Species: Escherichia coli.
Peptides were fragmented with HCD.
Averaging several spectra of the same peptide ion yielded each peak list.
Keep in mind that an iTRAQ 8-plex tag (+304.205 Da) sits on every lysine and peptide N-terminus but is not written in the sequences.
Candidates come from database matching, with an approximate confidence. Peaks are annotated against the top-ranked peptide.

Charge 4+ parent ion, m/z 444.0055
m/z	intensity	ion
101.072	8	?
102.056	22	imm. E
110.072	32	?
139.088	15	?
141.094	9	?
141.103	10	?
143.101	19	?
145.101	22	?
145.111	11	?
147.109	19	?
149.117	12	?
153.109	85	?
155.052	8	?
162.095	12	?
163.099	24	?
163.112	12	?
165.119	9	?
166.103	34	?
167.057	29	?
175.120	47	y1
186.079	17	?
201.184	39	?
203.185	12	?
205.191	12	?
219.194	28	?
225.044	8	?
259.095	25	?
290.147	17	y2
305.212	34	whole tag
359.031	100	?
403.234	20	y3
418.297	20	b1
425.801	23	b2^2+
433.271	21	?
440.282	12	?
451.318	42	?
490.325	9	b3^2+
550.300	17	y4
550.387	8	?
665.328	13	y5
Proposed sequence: IKEEDFIDR, probability 99%
Formula: C65[13C]14H129N19[15N]2O24 | Protein match: DNA gyrase subunit A (gyrA, P0AES4) | Position in protein: 572-580 | Species: Escherichia coli | Order not fixed by the main ion series: none